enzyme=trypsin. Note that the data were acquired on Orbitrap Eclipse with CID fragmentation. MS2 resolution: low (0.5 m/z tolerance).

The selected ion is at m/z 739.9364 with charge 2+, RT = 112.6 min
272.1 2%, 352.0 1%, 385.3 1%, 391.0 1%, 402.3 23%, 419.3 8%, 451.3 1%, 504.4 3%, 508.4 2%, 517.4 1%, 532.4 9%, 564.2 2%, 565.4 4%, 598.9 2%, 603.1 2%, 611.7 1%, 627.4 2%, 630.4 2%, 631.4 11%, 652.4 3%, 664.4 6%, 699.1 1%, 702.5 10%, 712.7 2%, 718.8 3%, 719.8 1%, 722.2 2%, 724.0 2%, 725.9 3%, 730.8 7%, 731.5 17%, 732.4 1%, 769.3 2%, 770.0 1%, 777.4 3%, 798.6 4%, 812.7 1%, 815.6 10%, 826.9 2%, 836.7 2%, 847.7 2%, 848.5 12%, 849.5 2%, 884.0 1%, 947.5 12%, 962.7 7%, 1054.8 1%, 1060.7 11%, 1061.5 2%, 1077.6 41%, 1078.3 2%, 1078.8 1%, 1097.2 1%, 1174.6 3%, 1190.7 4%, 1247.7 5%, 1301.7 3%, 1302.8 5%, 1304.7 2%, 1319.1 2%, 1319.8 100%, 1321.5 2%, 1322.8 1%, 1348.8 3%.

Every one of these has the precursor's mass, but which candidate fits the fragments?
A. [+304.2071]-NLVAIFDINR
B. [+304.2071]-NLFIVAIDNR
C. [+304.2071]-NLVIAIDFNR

Choose A, [+304.2071]-NLVAIFDINR. Number of matched b and y ions: 16 for A, 8 for B and 10 for C.

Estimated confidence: high
Identified fragments: 402.3: y3 | 419.3: b1 | 504.4: a2 | 532.4: b2 | 631.4: b3 | 664.4: y5 | 702.5: b4 | 777.4: y6 | 798.6: b5-17 | 815.6: b5 | 848.5: y7 | 849.5: y7 13C | 947.5: y8 | 962.7: b6 | 1060.7: y9 | 1061.5: y9 13C | 1077.6: b7 | 1190.7: b8 | 1304.7: b9